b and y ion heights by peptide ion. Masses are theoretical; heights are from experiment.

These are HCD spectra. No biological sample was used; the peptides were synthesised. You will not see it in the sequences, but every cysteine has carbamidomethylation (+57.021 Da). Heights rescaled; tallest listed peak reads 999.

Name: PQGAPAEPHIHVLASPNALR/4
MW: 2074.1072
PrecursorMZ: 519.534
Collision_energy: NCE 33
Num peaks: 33
175.119 162 y1
226.119 358 b2
283.140 184 b3
285.672 610 y5^2
288.203 63 y2
329.188 105 y6^2
354.177 428 b4
359.240 158 y3
379.193 127 b11^3
412.216 102 b12^3
443.214 143 b9^2
449.910 110 b13^3
473.283 376 y4
473.589 80 b14^3
499.756 94 b10^2
502.600 33 b15^3
522.267 173 b6
568.286 999 b11^2
570.336 902 y5
574.653 61 y16^3
617.339 37 y18^3
617.820 460 b12^2
651.310 118 b7
657.368 373 y6
674.362 141 b13^2
709.881 67 b14^2
712.910 175 y13^2
728.405 539 y7
753.397 40 b15^2
841.489 152 y8
861.476 64 y16^2
998.505 68 b10
1077.616 49 y10

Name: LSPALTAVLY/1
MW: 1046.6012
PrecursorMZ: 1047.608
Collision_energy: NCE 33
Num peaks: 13
182.081 25 y1
201.123 127 b2
295.165 179 y2
298.176 77 b3
369.213 999 b4
394.234 26 y3
482.297 517 b5
566.318 20 y5
583.345 354 b6
654.382 889 b7
753.451 861 b8
847.492 107 y8
866.535 113 b9

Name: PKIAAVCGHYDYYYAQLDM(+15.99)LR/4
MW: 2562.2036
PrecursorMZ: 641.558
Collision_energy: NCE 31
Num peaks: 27
175.119 220 y1
226.155 235 b2
288.203 92 y2
332.178 54 y5^2
339.239 127 b3
396.208 35 y6^2
410.276 57 b4
431.726 27 y7^2
435.238 134 y3
481.313 73 b5
513.258 24 y8^2
550.265 658 y4
580.382 81 b6
606.795 317 b11^2
663.349 763 y5
688.327 748 b12^2
740.412 60 b7
759.343 26 b19^3
769.858 999 b13^2
791.408 468 y6
851.390 405 b14^2
862.445 291 y7
886.909 137 b15^2
950.938 55 b16^2
1212.583 35 b11
1375.646 44 b12
1538.710 30 b13

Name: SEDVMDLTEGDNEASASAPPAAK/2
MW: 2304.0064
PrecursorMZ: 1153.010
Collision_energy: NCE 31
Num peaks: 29
147.113 12 y1
217.082 46 b2
218.150 29 y2
289.187 19 y3
332.109 254 b3
386.240 107 y4
431.177 109 b4
483.293 999 y5
554.330 96 y6
562.218 31 b5
641.362 83 y7
677.245 52 b6
712.399 46 y8
790.329 26 b7
799.431 75 y9
870.468 49 y10
891.376 17 b8
999.511 19 y11
1020.419 6 b9
1113.553 36 y12
1192.467 3 b11
1228.580 21 y13
1285.602 114 y14
1414.645 69 y15
1435.553 5 b13
1515.692 89 y16
1628.776 21 y17
1743.803 26 y18
1874.844 9 y19

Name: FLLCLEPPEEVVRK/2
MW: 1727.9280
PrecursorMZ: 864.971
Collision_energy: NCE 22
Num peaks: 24
147.113 10 y1
261.160 86 b2
303.214 26 y2
374.244 44 b3
402.282 22 y3
477.274 15 y8^2
501.351 19 y4
534.274 94 b4
630.393 23 y5
647.359 106 b5
678.353 188 y11^2
734.895 304 y12^2
776.401 395 b6
791.437 27 y13^2
791.919 46 b13^2
856.489 141 y7
873.454 13 b7
953.541 999 y8
1082.584 209 y9
1099.549 12 b9
1195.668 110 y10
1355.699 74 y11
1426.729 11 b12
1468.783 20 y12

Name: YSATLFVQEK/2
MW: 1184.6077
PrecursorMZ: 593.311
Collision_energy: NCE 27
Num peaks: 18
147.113 49 y1
251.103 517 b2
276.155 67 y2
322.140 67 b3
382.221 26 y6^2
404.214 189 y3
423.187 119 b4
432.745 24 y7^2
468.263 18 y8^2
503.282 325 y4
511.779 6 y9^2
536.271 48 b5
650.351 873 y5
683.340 21 b6
763.435 563 y6
864.483 667 y7
935.520 999 y8
1022.552 585 y9

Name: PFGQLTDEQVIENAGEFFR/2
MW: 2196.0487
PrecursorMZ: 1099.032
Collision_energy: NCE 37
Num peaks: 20
175.119 548 y1
245.128 787 b2
302.150 752 b3
322.187 134 y2
430.208 999 b4
469.256 426 y3
543.293 168 b5
598.298 135 y4
655.320 341 y5
655.330 341 y11^2
726.357 224 y6
840.400 567 y7
969.442 510 y8
1082.526 606 y9
1181.595 319 y10
1309.654 262 y11
1438.696 449 y12
1553.723 319 y13
1654.771 326 y14
1767.855 128 y15

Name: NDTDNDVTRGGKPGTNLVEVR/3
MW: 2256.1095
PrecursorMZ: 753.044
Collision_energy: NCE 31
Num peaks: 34
175.119 169 y1
230.077 599 b2
274.187 754 y2
331.125 129 b3
403.230 69 y3
446.152 123 b4
492.777 760 y9^2
502.298 194 y4
556.825 56 y10^2
560.195 32 b5
613.846 29 y12^2
615.382 119 y5
637.292 81 b12^2
675.222 45 b6
685.818 53 b13^2
691.897 60 y13^2
729.425 167 y6
742.421 199 y14^2
774.290 27 b7
791.955 262 y15^2
821.874 30 b16^2
830.473 104 y7
849.468 201 y16^2
878.416 36 b17^2
887.495 248 y8
906.490 360 y17^2
964.003 495 y18^2
984.547 999 y9
992.472 137 b19^2
1014.527 650 y19^2
1031.439 42 b9
1072.041 155 y20^2
1145.482 70 b11
1273.577 236 b12

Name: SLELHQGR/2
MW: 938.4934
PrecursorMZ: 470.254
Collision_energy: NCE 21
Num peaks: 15
175.119 432 y1
201.123 535 b2
232.140 151 y2
249.133 126 y4^2
305.675 308 y5^2
330.166 543 b3
360.199 374 y3
370.196 714 y6^2
426.738 217 y7^2
443.250 123 b4
497.258 999 y4
580.309 221 b5
610.342 583 y5
708.367 87 b6
739.385 842 y6

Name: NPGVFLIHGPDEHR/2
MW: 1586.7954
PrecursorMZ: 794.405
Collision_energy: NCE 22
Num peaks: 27
175.119 157 y1
212.103 79 b2
269.124 102 b3
312.178 292 y2
368.193 209 b4
424.194 12 y7^2
441.220 227 y3
515.261 122 b5
610.812 139 y10^2
628.345 220 b6
653.300 186 y5
660.346 70 y11^2
688.857 999 y12^2
710.322 880 y6
737.383 543 y13^2
741.429 331 b7
847.381 746 y7
878.488 473 b8
935.510 124 b9
960.465 299 y8
1073.549 196 y9
1147.589 147 b11
1220.617 260 y10
1276.632 116 b12
1319.686 23 y11
1376.707 31 y12
1413.691 68 b13

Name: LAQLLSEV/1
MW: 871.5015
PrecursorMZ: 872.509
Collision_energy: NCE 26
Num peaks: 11
185.128 32 b2
247.129 19 y2
313.187 941 b3
334.161 59 y3
426.271 999 b4
447.245 56 y4
539.355 641 b5
560.329 111 y5
626.387 228 b6
688.388 105 y6
755.430 224 b7

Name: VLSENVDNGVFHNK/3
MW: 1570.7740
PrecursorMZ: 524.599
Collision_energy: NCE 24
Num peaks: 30
147.113 10 y1
199.611 1 y3^2
213.160 184 b2
261.156 29 y2
273.145 5 y4^2
300.192 11 b3
322.679 2 y5^2
351.190 4 y6^2
398.215 23 y3
408.212 19 y7^2
429.234 2 b4
465.725 12 y8^2
515.259 12 y9^2
543.277 11 b5
545.283 57 y4
572.281 73 y10^2
636.802 46 y11^2
642.346 3 b6
644.352 9 y5
656.320 2 b12^2
680.318 999 y12^2
701.373 21 y6
713.341 1 b13^2
736.860 187 y13^2
757.373 4 b7
815.416 29 y7
928.437 5 b9
930.443 44 y8
1029.511 9 y9
1143.554 9 y10

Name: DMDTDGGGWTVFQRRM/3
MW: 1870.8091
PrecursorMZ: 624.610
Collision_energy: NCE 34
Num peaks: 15
150.058 83 y1
247.075 203 b2
306.159 27 y2
362.102 96 b3
418.732 9 y6^2
463.149 28 b4
469.255 27 y7^2
562.295 18 y8^2
590.806 34 y9^2
619.317 95 y10^2
647.827 939 y11^2
705.341 433 y12^2
737.388 11 y5
755.865 622 y13^2
813.378 999 y14^2